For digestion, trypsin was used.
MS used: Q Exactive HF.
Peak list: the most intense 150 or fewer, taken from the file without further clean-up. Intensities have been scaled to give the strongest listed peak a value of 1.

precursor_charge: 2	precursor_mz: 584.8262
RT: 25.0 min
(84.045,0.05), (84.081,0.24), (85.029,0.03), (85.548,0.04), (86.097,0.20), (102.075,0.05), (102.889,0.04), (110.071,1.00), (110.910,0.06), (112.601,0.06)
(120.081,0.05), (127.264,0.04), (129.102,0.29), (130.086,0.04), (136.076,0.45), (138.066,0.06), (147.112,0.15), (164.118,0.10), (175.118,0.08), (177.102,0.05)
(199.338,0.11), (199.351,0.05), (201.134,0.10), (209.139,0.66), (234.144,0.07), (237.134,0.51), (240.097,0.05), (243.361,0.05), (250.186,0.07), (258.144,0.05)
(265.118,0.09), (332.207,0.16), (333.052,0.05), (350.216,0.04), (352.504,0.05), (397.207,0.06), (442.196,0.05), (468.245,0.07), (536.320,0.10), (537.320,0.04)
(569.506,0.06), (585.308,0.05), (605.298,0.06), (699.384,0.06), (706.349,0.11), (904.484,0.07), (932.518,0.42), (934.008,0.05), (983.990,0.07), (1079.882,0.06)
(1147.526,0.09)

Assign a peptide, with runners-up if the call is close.
HVIITHAYSK
Confidence: 99%
Lower-ranked matches: n/a

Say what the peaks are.
147.112 (y1 +K), 234.144 (y2 +S), 397.207 (y3 +Y), 468.245 (y4 +A), 605.298 (y5 +H), 706.349 (y6 +T), 932.518 (y8 +II), 237.134 (b2 +HV), 350.216 (b3 +I), 129.102 (y1-H2O), 130.086 (y1-NH3), 332.207 (b3-H2O), 209.139 (a2), 84.081 (immonium K-NH3), 86.097 (immonium L/I), 110.071 (immonium H), 136.076 (immonium Y)

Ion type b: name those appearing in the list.
b2 and b3.

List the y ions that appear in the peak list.
y1, y2, y3, y4, y5, y6 and y8.

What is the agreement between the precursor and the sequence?
The mass error is -1.9 ppm, as the calculated m/z is 584.8273.